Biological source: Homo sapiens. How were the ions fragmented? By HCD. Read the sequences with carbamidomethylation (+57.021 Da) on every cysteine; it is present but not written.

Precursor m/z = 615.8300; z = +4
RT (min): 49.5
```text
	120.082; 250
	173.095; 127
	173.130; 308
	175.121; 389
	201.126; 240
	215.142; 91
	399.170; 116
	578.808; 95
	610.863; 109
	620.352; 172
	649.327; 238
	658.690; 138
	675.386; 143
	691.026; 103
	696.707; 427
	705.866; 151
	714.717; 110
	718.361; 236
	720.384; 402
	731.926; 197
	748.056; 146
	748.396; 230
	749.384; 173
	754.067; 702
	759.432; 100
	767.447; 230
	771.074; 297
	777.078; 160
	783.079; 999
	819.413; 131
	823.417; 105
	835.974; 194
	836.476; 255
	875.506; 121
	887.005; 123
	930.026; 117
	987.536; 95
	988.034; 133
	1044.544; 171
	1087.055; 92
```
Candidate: ISTANN[Deamidated]STHALEYVLFRPNRR - 0.80 or ISTAN[Deamidated]NSTHALEYVLFRPNRR - 0.10 or ISTANNSTHALEYVLFRPNRR via the M+1 peak - 0.05
Protein's organism: Homo sapiens | Measured neutral mass: 2459.291 Da
Marked peaks under the best match: 175.121 (y1), 610.863 (y9(2+)), 675.386 (y10(2+)), 731.926 (y11(2+)), 767.447 (y12(2+)), 835.974 (y13(2+)), 930.026 (y15(2+)), 620.352 (y15(3+)), 987.536 (y16(2+)), 658.690 (y16(3+)), 1044.544 (y17(2+)), 696.707 (y17(3+)), 720.384 (y18(3+)), 754.067 (y19(3+)), 783.079 (y20(3+)), 201.126 (b2), 173.130 (a2), 173.095 (internal TA), 120.082 (Imm-F), 836.476 (y13(2+) M+1), 988.034 (y16(2+) M+1)